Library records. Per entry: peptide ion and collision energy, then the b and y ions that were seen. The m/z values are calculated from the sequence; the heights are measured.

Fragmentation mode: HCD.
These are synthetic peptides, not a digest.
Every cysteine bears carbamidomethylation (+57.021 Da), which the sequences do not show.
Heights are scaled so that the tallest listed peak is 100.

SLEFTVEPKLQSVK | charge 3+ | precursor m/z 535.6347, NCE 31
```
> 147.113	13.4 "y1"
> 201.123	64.5 "b2"
> 246.181	3.7 "y2"
> 330.166	15.2 "b3"
> 333.213	4.9 "y3"
> 400.255	17.3 "y7++"
> 461.272	4.3 "y4"
> 464.777	4.9 "y8++"
> 477.234	5.2 "b4"
> 514.311	14.1 "y9++"
> 516.274	3.9 "b9++"
> 564.835	42.7 "y10++"
> 574.356	6.5 "y5"
> 578.282	1.6 "b5"
> 638.369	62.9 "y11++"
> 677.350	1.2 "b6"
> 702.890	100.0 "y12++"
> 759.432	3.6 "y13++"
> 799.504	62.4 "y7"
> 928.546	22.6 "y8"
> 1027.615	12.4 "y9"
> 1128.662	9.1 "y10"
```

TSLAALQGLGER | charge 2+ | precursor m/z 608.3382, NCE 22
```
> 175.119	19.4 "y1"
> 189.087	14.8 "b2"
> 302.171	33.0 "b3"
> 361.183	50.3 "y3"
> 373.208	45.8 "b4"
> 444.245	39.2 "b5"
> 474.267	22.0 "y4"
> 514.298	62.0 "y10++"
> 531.289	82.1 "y5"
> 557.329	37.6 "b6"
> 557.814	16.6 "y11++"
> 659.347	100.0 "y6"
> 742.409	23.8 "b8"
> 772.431	87.3 "y7"
> 843.468	82.6 "y8"
> 914.505	73.1 "y9"
```

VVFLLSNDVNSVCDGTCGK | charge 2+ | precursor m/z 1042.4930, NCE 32
```
> 199.144	51.3 "b2"
> 204.134	6.6 "y2"
> 346.213	100.0 "b3"
> 364.165	25.3 "y3"
> 459.297	46.5 "b4"
> 465.213	5.7 "y4"
> 522.234	41.8 "y5"
> 572.381	13.3 "b5"
> 637.261	18.4 "y6"
> 797.292	64.3 "y7"
> 896.360	15.5 "y8"
> 983.392	24.5 "y9"
> 1097.435	39.3 "y10"
> 1196.503	19.1 "y11"
> 1311.530	14.6 "y12"
> 1425.573	5.6 "y13"
> 1512.605	17.0 "y14"
```

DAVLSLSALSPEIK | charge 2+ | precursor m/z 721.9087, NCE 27
```
> 147.113	9.4 "y1"
> 187.071	32.8 "b2"
> 260.197	9.2 "y2"
> 286.140	96.1 "b3"
> 399.224	25.3 "b4"
> 479.284	2.2 "y9++"
> 486.292	57.7 "y4"
> 573.324	54.2 "y5"
> 579.342	3.9 "y11++"
> 599.340	6.5 "b6"
> 686.408	38.8 "y6"
> 757.445	42.1 "y7"
> 844.477	100.0 "y8"
> 870.493	6.8 "b9"
> 957.562	41.5 "y9"
> 1044.594	86.7 "y10"
> 1157.678	43.1 "y11"
> 1256.746	2.5 "y12"
```

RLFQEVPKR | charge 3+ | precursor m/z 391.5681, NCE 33
```
> 175.119	40.1 "y1"
> 200.637	15.5 "y3++"
> 250.171	2.1 "y4++"
> 270.192	13.8 "b2"
> 273.163	3.2 "b4++"
> 303.214	9.3 "y2"
> 337.685	0.6 "b5++"
> 400.267	100.0 "y3"
> 417.261	34.3 "b3"
> 499.335	12.9 "y4"
> 545.319	35.7 "b4"
> 628.378	9.7 "y5"
> 674.362	48.6 "b5"
> 756.436	1.7 "y6"
> 773.430	1.4 "b6"
```

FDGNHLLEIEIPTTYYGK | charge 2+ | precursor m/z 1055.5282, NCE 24
```
> 147.113	3.7 "y1"
> 204.134	16.7 "y2"
> 367.198	25.1 "y3"
> 530.261	9.4 "y4"
> 571.226	25.4 "b5"
> 631.309	7.0 "y5"
> 684.310	48.2 "b6"
> 740.378	3.8 "b13++"
> 790.901	4.4 "b14++"
> 797.394	35.9 "b7"
> 829.409	100.0 "y7"
> 838.948	14.6 "y14++"
> 872.433	5.7 "b15++"
> 924.481	35.4 "y16++"
> 926.437	27.7 "b8"
> 942.493	23.9 "y8"
> 953.965	4.8 "b16++"
> 1039.521	24.0 "b9"
> 1071.536	34.7 "y9"
> 1168.563	30.1 "b10"
> 1184.620	30.3 "y10"
> 1281.647	77.6 "b11"
> 1313.662	38.2 "y11"
> 1426.746	40.3 "y12"
> 1539.830	13.7 "y13"
> 1743.859	4.1 "b15"
```

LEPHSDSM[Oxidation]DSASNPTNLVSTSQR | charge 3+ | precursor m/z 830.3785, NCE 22
```
> 175.119	4.7 "y1"
> 303.178	3.9 "y2"
> 390.210	12.2 "y3"
> 452.746	1.0 "y8++"
> 491.257	15.6 "y4"
> 551.796	100.0 "y10++"
> 558.219	8.4 "b10++"
> 578.289	84.9 "y5"
> 593.738	13.1 "b11++"
> 608.818	19.1 "y11++"
> 637.254	8.4 "b12++"
> 652.334	5.8 "y12++"
> 677.358	79.4 "y6"
> 694.275	27.3 "b13++"
> 742.802	7.9 "b14++"
> 790.442	26.4 "y7"
> 850.347	15.7 "b16++"
> 904.485	29.9 "y8"
> 906.889	56.6 "b17++"
> 913.372	1.7 "b8"
> 956.423	19.8 "b18++"
> 963.429	1.4 "y18++"
> 999.939	3.7 "b19++"
> 1005.532	12.1 "y9"
> 1028.399	3.2 "b9"
> 1102.585	49.9 "y10"
> 1115.431	3.8 "b10"
> 1186.468	10.9 "b11"
> 1216.628	6.3 "y11"
> 1273.500	10.9 "b12"
> 1303.660	4.9 "y12"
> 1387.543	32.5 "b13"
```

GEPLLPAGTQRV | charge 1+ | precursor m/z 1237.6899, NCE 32
```
> 274.187	1.6 "y2"
> 284.124	7.2 "b3"
> 397.208	8.3 "b4"
> 402.246	3.3 "y3"
> 503.294	2.0 "y4"
> 510.292	9.6 "b5"
> 560.315	2.4 "y5"
> 607.345	1.6 "b6"
> 678.382	1.1 "b7"
> 728.405	13.5 "y7"
> 735.404	1.8 "b8"
> 841.489	5.5 "y8"
> 1051.626	100.0 "y10"
> 1120.611	8.1 "b11"
```

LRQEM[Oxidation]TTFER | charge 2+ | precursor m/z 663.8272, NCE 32
```
> 175.119	100.0 "y1"
> 270.192	26.1 "b2"
> 304.162	8.3 "y2"
> 398.251	2.1 "b3"
> 451.230	16.0 "y3"
> 527.294	25.4 "b4"
> 552.278	31.3 "y4"
> 607.285	3.3 "y9++"
> 653.325	20.9 "y5"
> 674.329	3.1 "b5"
> 775.377	7.8 "b6"
> 800.361	10.5 "y6"
> 876.424	10.5 "b7"
> 929.403	7.9 "y7"
> 1023.493	10.6 "b8"
> 1057.462	25.4 "y8"
> 1152.535	27.8 "b9"
```

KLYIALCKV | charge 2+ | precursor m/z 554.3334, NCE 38
```
> 118.086	6.0 "y1"
> 242.186	27.6 "b2"
> 246.181	86.5 "y2"
> 405.250	21.9 "b3"
> 406.212	100.0 "y3"
> 518.334	21.4 "b4"
> 519.296	31.8 "y4"
> 589.371	39.8 "b5"
> 590.333	43.7 "y5"
> 702.455	23.6 "b6"
> 703.417	21.5 "y6"
> 862.486	7.8 "b7"
> 866.480	32.2 "y7"
> 979.565	9.5 "y8"
> 990.581	1.3 "b8"
```

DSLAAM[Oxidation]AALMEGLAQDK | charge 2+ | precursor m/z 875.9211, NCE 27
```
> 147.113	8.1 "y1"
> 203.066	6.1 "b2"
> 262.140	18.5 "y2"
> 316.150	44.9 "b3"
> 387.187	37.8 "b4"
> 390.198	16.7 "y3"
> 458.225	27.1 "b5"
> 461.235	45.3 "y4"
> 574.320	8.3 "y5"
> 605.260	17.3 "b6"
> 631.341	58.1 "y6"
> 647.312	2.6 "y12++"
> 676.297	26.4 "b7"
> 682.831	9.3 "y13++"
> 747.334	26.1 "b8"
> 760.384	50.1 "y7"
> 774.892	6.8 "y15++"
> 860.418	19.5 "b9"
> 891.424	99.7 "y8"
> 991.459	7.2 "b10"
> 1004.508	90.7 "y9"
> 1075.545	100.0 "y10"
> 1120.501	6.1 "b11"
> 1146.582	99.8 "y11"
> 1177.523	8.8 "b12"
> 1290.607	5.1 "b13"
> 1293.618	70.2 "y12"
> 1364.655	56.9 "y13"
> 1435.692	23.4 "y14"
```

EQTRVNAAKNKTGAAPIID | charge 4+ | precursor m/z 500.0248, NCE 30
```
> 134.045	100.0 "y1"
> 247.129	42.8 "y2"
> 258.108	5.2 "b2"
> 359.156	1.2 "b3"
> 364.688	2.6 "b6++"
> 400.206	7.4 "b7++"
> 435.725	2.5 "b8++"
> 494.947	4.7 "y15+++"
> 499.773	13.2 "b9++"
> 514.278	9.2 "b15+++"
> 515.257	3.8 "b4"
> 546.629	70.8 "b16+++"
> 556.794	2.1 "b10++"
> 564.325	2.4 "y11++"
> 584.323	23.4 "b17+++"
> 599.340	2.5 "y6"
> 599.843	11.2 "y12++"
> 614.326	3.4 "b5"
> 622.018	2.4 "b18+++"
> 699.876	2.1 "b13++"
> 728.369	3.8 "b6"
> 735.395	5.2 "b14++"
> 770.913	47.9 "b15++"
> 799.406	4.8 "b7"
> 819.440	4.8 "b16++"
> 819.968	3.6 "y16++"
> 870.443	9.3 "b8"
> 875.982	39.7 "b17++"
> 998.538	2.7 "b9"
```